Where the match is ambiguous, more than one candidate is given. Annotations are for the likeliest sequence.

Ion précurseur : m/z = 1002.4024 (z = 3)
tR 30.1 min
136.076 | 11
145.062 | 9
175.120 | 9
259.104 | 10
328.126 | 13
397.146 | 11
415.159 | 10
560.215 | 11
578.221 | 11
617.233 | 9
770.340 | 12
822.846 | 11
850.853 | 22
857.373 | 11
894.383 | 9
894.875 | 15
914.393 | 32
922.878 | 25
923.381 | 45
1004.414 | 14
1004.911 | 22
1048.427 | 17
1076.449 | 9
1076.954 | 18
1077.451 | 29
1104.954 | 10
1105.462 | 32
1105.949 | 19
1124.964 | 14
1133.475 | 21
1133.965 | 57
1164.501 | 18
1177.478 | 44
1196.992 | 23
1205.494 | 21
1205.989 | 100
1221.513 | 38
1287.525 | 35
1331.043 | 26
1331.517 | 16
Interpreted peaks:
y1 175.12
y8 770.34
y9 857.37
y10 914.39
y11 1077.45
y12 1164.50
y13 1221.51
y20²⁺ 850.85
y21²⁺ 894.38
y22²⁺ 922.88
y23²⁺ 1004.41
y25²⁺ 1076.45
y26²⁺ 1104.95
y27²⁺ 1133.48
y29²⁺ 1205.49
b2 145.06
b4 259.10
y27-NH3²⁺ 1124.96
y29-NH3²⁺ 1196.99
b5-H2O 328.13
b6-H2O 415.16
b7-H2O 578.22
imm. Y 136.08
y22²⁺ iso1 923.38
y23²⁺ iso1 1004.91
y25²⁺ iso1 1076.95
Proposed peptide: GSGGSSYGSGGGSYGSGGGGGGHGSYGSGSSSGGYR (confidence 90%)
Theoretical neutral mass: 3004.1840 Da
Matched intensity: 54%
Bonds covered: 17 of 35
Neutral mass: 3004.185 Da
Cleavage: one end was not made by the enzyme
Order not fixed by the main ion series: G1-S2, S5-Y7, G8-S9, G12-S13, G17-H23, G29-Y35

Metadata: Sample origin: Homo sapiens. Proteolytic enzyme: trypsin. Instrument used: Orbitrap Exploris 480. Fragmentation used: HCD.